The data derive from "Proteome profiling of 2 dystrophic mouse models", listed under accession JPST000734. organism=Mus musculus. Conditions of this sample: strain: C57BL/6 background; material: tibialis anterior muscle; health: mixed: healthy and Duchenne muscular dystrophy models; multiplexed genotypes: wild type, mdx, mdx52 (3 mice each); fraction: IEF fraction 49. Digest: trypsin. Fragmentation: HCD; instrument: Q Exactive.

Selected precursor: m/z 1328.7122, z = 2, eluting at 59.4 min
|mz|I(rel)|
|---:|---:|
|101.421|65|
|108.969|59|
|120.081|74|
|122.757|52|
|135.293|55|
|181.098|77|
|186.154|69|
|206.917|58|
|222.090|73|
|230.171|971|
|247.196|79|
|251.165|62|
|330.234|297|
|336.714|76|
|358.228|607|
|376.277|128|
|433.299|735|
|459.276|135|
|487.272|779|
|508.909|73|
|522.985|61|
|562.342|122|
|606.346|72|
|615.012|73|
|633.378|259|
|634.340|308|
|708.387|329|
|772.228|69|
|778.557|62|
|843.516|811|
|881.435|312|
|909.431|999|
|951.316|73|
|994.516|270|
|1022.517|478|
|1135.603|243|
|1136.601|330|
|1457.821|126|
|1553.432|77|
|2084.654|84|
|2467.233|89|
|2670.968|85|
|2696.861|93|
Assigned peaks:
- 376.277: y1
- 433.299: y2
- 562.342: y3
- 633.378: y4
- 843.516: y6
- 358.228: b1
- 487.272: b2
- 634.340: b3
- 909.431: b5
- 1022.517: b6
- 1135.603: b7
- 1457.821: y12-64
- 330.234: a1
- 459.276: a2
- 606.346: a3
- 881.435: a5
- 994.516: a6
- 120.081: immonium F
- 230.171: tag ion
- 1136.601: b7 M+1
Matches:
- [TMT6plex]-QEFGW[Dioxidation]IIPTLM[Oxidation]GYPLAEGK[TMT6plex]: 85%
- [TMT6plex]-QEFGW[Dioxidation]IIP[Oxidation]TLMGYPLAEGK[TMT6plex]: 5%
The peaks do not settle the modification site.
Mods: a TMT 6/10/11-plex tag on the N-terminus, dioxidation on W5, oxidation on M11 and a TMT 6/10/11-plex tag on K19; Calculated mass: 2655.4024 Da; Precursor mass error: +2.8 ppm; Intensity explained: 81%; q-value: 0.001; Source protein: Carboxylesterase 1D (Ces1d, Q8VCT4); Protein positions: 352-370; Observed mass: 2655.410 Da; Residues whose order the peaks leave open: G4-W5, P8-Y13, P14-L15